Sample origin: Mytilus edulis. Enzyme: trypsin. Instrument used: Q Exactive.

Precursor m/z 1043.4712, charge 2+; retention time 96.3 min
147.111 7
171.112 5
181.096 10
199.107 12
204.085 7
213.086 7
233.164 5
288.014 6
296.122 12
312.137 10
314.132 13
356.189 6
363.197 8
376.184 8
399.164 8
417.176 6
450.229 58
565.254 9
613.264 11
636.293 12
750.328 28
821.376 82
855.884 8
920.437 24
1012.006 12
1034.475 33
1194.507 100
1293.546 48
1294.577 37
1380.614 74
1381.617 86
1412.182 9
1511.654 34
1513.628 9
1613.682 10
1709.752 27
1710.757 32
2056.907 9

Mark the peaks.
mz,ion
363.197,y3
450.229,y4
565.254,y5
636.293,y6
750.328,y7
1294.577,y12
1381.617,y13
1613.682,y15
1710.757,y16
855.884,y16^2+
376.184,b3
233.164,a2
1034.475,precursor-H2O^2+
296.122,int. DPT-H2O
314.132,int. DPT
417.176,int. PTMS

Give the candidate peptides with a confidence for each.
IFDPTMSVCNVENADSSTR
P(correct): 0.99

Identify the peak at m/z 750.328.
m/z 750.328 corresponds to y7, i.e. the last 7 residues (NADSSTR), charge 1+.

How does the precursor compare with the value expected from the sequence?
The error is +6.5 ppm, given a calculated m/z of 1043.4644.

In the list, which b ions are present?
b3.